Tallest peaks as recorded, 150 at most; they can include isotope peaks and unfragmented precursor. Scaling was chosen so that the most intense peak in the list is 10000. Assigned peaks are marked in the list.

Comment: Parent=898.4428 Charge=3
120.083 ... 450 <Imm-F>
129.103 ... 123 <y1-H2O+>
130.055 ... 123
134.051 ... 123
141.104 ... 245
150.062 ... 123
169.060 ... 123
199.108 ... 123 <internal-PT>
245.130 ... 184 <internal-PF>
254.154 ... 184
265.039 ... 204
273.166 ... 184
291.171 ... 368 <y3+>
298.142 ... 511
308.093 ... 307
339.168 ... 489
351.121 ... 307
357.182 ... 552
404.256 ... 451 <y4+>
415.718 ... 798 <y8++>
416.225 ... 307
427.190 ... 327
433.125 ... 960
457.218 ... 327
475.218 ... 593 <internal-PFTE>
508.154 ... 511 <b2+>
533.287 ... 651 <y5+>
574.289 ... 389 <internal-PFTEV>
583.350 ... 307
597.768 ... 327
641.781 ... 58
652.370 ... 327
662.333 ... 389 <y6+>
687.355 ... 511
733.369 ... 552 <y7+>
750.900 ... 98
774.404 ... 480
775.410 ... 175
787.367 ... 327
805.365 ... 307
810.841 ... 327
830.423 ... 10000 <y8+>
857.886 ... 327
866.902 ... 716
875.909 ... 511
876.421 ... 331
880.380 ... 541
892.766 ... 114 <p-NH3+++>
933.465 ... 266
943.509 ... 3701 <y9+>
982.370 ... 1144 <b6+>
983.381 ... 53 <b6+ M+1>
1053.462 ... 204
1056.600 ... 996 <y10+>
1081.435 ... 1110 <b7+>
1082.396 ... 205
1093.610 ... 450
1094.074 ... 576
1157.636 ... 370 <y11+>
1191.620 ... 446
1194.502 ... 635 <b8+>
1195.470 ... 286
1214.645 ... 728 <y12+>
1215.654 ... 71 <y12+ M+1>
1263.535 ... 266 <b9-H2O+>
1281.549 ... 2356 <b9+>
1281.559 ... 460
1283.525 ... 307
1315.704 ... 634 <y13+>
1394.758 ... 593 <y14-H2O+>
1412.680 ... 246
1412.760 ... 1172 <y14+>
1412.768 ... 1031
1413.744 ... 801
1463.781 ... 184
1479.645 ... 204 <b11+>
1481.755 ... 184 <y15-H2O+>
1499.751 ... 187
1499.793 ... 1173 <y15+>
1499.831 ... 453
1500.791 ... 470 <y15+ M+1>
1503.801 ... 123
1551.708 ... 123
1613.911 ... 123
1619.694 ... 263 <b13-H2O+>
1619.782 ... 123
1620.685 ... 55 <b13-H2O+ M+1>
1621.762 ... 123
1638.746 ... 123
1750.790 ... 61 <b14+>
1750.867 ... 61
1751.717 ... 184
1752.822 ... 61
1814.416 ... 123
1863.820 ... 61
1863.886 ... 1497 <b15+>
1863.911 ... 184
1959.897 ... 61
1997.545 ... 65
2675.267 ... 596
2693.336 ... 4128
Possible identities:
  C[Glutathione]VPFTEVLSPTGTLLPAEELGSK	probable, 85%
  none of these	outside chance, 15%
PTMs: glutathionylation on C1
Chemical formula: C117H189N27O41S2
Theoretical neutral mass: 2692.2976 Da
Matched intensity: 59%
Backbone bonds with an ion: 16 of 22
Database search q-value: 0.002
Residues the ladder does not order: C1-V2, P3-E6, G21-K23

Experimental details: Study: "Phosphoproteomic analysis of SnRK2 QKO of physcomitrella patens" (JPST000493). Sample conditions: organism: Physcomitrella patens. Proteins were subjected to digestion with trypsin. Source instrument: TripleTOF 5600.